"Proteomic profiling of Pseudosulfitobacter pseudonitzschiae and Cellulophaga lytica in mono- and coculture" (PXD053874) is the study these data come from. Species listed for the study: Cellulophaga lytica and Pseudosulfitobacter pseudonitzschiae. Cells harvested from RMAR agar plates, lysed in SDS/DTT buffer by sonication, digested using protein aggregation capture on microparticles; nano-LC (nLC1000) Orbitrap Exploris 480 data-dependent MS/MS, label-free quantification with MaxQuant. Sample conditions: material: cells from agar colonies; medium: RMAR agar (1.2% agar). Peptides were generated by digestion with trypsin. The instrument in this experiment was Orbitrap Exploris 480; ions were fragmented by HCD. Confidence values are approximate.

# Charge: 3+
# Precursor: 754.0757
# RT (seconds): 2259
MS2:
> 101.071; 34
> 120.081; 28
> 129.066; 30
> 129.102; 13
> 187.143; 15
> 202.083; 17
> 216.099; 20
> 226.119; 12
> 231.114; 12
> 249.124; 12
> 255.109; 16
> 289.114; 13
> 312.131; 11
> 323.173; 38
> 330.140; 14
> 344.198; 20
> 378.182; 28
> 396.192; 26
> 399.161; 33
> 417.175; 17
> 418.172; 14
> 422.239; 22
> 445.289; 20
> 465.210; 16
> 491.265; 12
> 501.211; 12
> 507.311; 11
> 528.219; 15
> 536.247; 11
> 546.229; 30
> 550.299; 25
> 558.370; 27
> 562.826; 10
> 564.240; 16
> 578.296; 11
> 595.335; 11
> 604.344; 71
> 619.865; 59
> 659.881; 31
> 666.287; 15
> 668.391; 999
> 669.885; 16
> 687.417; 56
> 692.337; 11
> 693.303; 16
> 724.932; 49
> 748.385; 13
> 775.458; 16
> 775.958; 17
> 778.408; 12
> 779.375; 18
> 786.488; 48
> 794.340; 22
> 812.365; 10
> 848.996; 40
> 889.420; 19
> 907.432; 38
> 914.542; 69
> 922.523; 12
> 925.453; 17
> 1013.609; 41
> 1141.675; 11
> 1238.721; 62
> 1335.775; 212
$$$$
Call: GASGGSFFTIPPQVQVEIAARK (confidence 99%)
Calculated monoisotopic mass: 2259.2012 Da; Mass error: +1.8 ppm; Explained intensity: 89%; Cleavages seen: 16 of 21; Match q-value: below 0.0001; From protein: C4-type zinc ribbon domain-containing protein (Celly_0593, F0RAN5); Residues: 206-227; Protein's organism: Cellulophaga lytica; Precursor neutral mass: 2259.205 Da
Annotated peaks: 101.071 a2; 120.081 F immonium; 129.066 b2; 129.102 y1-H2O; 202.083 SGG internal; 216.099 b3; 226.119 PQ internal; 231.114 FT-H2O internal; 249.124 FT internal; 255.109 b4-H2O; 289.114 SGGS internal; 312.131 b5-H2O; 323.173 PPQ internal; 330.140 b5; 378.182 FFT-H2O internal; 396.192 FFT internal; 399.161 b6-H2O; 417.175 b6; 422.239 PPQV internal; 445.289 y4; 507.311 y9 2+; 536.247 a7; 546.229 b7-H2O; 550.299 PPQVQ internal; 558.370 y5; 562.826 y10-NH3 2+; 564.240 b7; 619.865 y11 2+; 659.881 y12-NH3 2+; 668.391 y12 2+; 687.417 y6; 693.303 b8-H2O; 724.932 y13 2+; 775.458 y14 2+; 775.958 y14 2+ 13C; 786.488 y7; 794.340 b9-H2O; 812.365 b9; 848.996 y15 2+; 907.432 b10-H2O; 914.542 y8; 922.523 y16 2+; 925.453 b10; 1013.609 y9; 1141.675 y10; 1238.721 y11; 1335.775 y12